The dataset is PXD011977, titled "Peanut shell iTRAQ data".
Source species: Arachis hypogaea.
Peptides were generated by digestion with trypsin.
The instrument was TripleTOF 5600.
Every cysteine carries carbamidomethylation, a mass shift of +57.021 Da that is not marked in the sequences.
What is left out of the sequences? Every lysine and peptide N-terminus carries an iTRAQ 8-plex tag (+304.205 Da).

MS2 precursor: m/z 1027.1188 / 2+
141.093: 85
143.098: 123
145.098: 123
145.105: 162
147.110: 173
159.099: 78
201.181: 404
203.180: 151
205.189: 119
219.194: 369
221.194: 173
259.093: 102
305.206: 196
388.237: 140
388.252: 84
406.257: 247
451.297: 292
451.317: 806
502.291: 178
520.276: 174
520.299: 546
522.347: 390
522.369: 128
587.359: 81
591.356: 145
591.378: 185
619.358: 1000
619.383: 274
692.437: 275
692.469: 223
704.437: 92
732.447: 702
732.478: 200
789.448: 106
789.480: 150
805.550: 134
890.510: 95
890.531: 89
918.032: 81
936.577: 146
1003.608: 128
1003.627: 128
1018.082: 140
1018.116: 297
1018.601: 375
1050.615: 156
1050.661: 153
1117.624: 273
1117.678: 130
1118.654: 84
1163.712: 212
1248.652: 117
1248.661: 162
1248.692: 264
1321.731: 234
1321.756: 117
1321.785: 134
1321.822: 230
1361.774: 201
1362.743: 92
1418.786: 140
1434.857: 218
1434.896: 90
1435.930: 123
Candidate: TNVIGTLNMLGLAK, 0.99
Modifications: only the fixed ones | Formula: C77[13C]14H161N23[15N]2O25S | Precursor error: +0.2 ppm | Share of listed intensity explained: 46% | Order not fixed by the main ion series: none
Fragment annotation: [(451.317, "y1"), (732.447, "b4"), (520.299, "b2"), (522.347, "y2"), (1018.601, "prec-17^2"), (1018.116, "prec-18^2"), (619.383, "b3"), (1248.692, "b9"), (406.257, "b1"), (692.469, "y4"), (1434.857, "y11"), (1163.712, "y8"), (1361.774, "b10"), (591.378, "a3"), (502.291, "b2-18"), (1050.615, "y7"), (789.480, "b5"), (936.577, "y6"), (1418.786, "b11"), (1321.785, "y10"), (805.550, "y5"), (1003.608, "b7"), (890.531, "b6")]